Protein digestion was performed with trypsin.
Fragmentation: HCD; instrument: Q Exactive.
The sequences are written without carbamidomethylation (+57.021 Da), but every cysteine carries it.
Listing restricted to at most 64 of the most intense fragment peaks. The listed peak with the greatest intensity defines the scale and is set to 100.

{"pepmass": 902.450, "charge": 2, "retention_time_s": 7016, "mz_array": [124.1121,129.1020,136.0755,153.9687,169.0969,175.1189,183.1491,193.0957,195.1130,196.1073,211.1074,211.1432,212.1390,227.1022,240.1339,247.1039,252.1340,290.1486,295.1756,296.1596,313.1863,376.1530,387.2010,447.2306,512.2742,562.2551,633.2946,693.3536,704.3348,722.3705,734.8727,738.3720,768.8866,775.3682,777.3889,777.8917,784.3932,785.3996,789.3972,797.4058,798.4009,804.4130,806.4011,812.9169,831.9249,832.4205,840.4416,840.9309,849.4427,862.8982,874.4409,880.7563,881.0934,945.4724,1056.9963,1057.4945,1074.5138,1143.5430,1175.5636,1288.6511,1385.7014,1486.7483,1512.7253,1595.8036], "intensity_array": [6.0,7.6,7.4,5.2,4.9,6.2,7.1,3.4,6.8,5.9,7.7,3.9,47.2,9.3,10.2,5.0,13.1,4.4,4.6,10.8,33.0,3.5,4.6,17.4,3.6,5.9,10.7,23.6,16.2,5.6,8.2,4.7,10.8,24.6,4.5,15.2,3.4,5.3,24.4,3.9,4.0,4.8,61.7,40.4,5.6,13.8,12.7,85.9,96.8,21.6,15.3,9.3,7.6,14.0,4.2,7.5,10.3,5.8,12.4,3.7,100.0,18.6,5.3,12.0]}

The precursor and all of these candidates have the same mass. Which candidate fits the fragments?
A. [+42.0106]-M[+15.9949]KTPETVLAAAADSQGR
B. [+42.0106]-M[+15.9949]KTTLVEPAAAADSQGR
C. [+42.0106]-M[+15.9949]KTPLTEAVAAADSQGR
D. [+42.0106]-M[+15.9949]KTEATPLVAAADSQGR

Pick C, [+42.0106]-M[+15.9949]KTPLTEAVAAADSQGR.

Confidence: very strong, 98%
Fragment ions: y1 at 175.1189; int AVAA at 313.1863; y4 at 447.2306; int PLTEA at 512.2742; y5 at 562.2551; y6 at 633.2946; y14 2+ at 693.3536; y7 at 704.3348; y15-H2O 2+ at 734.8727; y8 at 775.3682; y9 at 874.4409; y10 at 945.4724; y11-NH3 at 1057.4945; y11 at 1074.5138; y12 at 1175.5636; y13 at 1288.6511; y14 at 1385.7014; y15 at 1486.7483